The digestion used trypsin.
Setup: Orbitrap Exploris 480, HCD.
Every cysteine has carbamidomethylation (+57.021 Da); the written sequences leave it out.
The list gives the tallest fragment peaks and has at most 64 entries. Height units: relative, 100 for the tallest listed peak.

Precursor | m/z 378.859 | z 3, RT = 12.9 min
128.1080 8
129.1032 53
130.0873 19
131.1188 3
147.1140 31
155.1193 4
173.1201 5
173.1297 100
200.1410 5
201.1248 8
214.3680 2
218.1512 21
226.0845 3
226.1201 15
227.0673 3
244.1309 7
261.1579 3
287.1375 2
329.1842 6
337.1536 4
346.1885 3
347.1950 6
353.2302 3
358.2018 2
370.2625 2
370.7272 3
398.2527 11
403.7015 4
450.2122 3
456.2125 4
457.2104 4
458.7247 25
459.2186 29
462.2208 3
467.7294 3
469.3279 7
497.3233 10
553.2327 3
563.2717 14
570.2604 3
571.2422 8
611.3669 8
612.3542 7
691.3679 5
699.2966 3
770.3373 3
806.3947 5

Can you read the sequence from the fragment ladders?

Given a precursor m/z of 378.859 and a charge of 3+, the neutral mass equals 1133.555 Da.

y ions read from the C-terminal end; the starting point is water plus a proton (19.018):
y1 147.1140: +128.0962 = K
y2 218.1512: +71.0372 = A
y3 347.1950: +129.0438 = E
y4 462.2208: +115.0258 = D
y5 563.2717: +101.0509 = T
y6 691.3679: +128.0962 = K
y7 806.3947: +115.0268 = D
Going from the last y ion to the whole peptide (MH+): 328.17 = a gap, left open

We read the b series from the N-terminus, starting from a proton (1.007):
b2 201.1248: +200.1175 = tentatively L/I + S, or T + V, order unknown
b3 329.1842: +128.0594 = Q

These steps get as far as <gap 200.1175>QDKTDEAK, leaving the gaps open.

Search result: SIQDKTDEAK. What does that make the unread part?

Gap 200.1175 -> SI (200.116)
Whole peptide: calculated 1133.556 Da, measured 1133.555.

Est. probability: 99%
Peak annotations:
y1-H2O: 129.1032
y1-NH3: 130.0873
y1: 147.1140
a2: 173.1297
y2-H2O: 200.1410
b2: 201.1248
y2: 218.1512
DK internal: 244.1309
b3: 329.1842
y6(2+): 346.1885
y3: 347.1950
y7(2+): 403.7015
b8-H2O(2+): 450.2122
y8-H2O(2+): 458.7247
b8(2+): 459.2186
y4: 462.2208
y8(2+): 467.7294
y5: 563.2717
y6: 691.3679
y7: 806.3947